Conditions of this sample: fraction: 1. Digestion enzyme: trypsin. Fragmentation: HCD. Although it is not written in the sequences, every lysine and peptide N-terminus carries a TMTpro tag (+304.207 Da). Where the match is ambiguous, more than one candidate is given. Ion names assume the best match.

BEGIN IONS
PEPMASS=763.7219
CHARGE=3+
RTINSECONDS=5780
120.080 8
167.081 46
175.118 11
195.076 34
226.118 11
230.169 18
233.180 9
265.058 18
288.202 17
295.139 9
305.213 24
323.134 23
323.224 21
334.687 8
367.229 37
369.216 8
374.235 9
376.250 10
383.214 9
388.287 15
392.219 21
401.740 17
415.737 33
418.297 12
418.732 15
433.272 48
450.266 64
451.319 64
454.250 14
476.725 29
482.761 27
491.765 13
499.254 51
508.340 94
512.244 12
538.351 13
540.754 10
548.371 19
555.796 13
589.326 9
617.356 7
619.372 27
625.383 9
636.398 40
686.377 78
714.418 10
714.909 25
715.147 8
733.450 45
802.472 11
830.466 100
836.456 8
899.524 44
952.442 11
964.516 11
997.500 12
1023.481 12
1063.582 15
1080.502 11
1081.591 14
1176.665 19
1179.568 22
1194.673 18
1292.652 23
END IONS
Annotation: [(226.118, "PQ internal"), (265.058, "S(ph)P internal"), (305.213, "intact tag"), (367.229, "y4²⁺"), (401.740, "y5-H3PO4²⁺"), (433.272, "b2"), (450.266, "y6-H3PO4²⁺"), (451.319, "y1"), (499.254, "y6²⁺"), (508.340, "y2"), (555.796, "y7²⁺"), (617.356, "b4"), (619.372, "y3-NH3"), (636.398, "y3"), (686.377, "b5-H3PO4"), (733.450, "y4"), (802.472, "y5-H3PO4"), (899.524, "y6-H3PO4"), (952.442, "b7"), (997.500, "y6"), (1023.481, "b8"), (1080.502, "b9"), (1081.591, "b10-H3PO4"), (1179.568, "b10"), (1194.673, "b11-H3PO4"), (1292.652, "b11")]
Hits:
1. GAPSS(ph)PAAGVLPS(ph)PQGK (firm)
PTMs: phosphorylation on S5 and phosphorylation on S13
Formula: C82[13C]14H161N21[15N]4O34P2
Matched intensity: 54%
Bonds covered: 11 of 16
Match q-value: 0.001
Measured neutral mass: 2288.144 Da
Residues whose order the peaks leave open: G1-A2, P3-S4, S5-A7, P12-S13